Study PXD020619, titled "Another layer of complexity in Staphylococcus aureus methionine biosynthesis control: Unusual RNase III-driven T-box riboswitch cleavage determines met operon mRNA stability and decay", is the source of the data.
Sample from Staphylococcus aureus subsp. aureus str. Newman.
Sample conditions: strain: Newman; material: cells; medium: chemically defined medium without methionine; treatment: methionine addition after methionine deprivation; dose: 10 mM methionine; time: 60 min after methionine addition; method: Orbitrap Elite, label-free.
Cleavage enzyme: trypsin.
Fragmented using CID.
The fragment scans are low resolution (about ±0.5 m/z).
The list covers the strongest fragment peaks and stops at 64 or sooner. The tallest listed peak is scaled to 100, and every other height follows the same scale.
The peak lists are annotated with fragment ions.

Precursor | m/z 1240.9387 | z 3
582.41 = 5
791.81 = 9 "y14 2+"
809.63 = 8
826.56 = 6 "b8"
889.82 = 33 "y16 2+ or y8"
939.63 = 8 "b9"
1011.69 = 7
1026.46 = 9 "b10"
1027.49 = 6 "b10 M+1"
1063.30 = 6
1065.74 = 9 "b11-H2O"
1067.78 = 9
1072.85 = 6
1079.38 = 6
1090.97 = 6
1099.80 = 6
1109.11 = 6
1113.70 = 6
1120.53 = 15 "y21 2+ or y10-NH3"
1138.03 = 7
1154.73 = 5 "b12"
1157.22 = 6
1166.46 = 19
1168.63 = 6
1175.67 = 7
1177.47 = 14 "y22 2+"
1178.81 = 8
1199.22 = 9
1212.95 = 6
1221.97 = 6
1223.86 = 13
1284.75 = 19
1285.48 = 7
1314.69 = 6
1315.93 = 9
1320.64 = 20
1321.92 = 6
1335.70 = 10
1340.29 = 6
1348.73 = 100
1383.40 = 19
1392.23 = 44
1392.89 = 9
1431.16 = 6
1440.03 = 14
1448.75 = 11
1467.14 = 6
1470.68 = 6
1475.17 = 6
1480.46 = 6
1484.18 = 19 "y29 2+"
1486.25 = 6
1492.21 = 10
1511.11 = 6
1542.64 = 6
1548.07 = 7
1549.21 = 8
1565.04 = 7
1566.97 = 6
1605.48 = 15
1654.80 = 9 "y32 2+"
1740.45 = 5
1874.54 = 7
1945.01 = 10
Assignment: DNAIVLEAISGADVNDSTSAPVDDVDFTSEIGKDIK (90%)
Modified residues: none | Chemical formula: C158H254N40O63 | Error: +1.1 ppm | Matched intensity: 20% | Cleavages seen: 8 of 35 | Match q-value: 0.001 | Source protein: Glutamyl-tRNA(Gln) amidotransferase subunit A (gatA, A6QIC8) | Residues: 222-257 | Protein's organism: Staphylococcus aureus | Order not shown by the fragments: D1-I4, V5-E7, G11-A12, D13-V14, N15-V22, D23-K36